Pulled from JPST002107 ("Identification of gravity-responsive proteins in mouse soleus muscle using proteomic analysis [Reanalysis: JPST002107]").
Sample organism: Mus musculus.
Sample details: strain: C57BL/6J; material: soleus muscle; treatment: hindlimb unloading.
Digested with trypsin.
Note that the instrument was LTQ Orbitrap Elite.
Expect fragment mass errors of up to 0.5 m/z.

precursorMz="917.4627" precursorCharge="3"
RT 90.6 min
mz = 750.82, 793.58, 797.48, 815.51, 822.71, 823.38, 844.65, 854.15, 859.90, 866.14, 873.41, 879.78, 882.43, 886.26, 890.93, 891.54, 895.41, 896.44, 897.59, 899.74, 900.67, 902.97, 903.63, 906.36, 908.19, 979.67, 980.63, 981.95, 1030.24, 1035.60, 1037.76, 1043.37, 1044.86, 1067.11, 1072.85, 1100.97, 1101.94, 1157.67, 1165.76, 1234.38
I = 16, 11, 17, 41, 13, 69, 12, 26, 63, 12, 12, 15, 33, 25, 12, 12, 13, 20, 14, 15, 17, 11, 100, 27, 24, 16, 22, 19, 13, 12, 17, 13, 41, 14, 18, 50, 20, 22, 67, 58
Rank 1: (+43.01)-IQHELEEAEERADIAESQVNKLR
Chance of being right: 15%
Next best: (+43.01)-LQHELEEAEERADIAESQVNKLR 15%
Precursor neutral mass: 2749.366 Da
Fragment ions for the leading candidate: 1100.97 y19++, 1044.86 y9, 854.15 b14++, 1157.67 y10, 797.48 b13++, 979.67 y17++, 879.78 y15++, 844.65 y7, 793.58 b6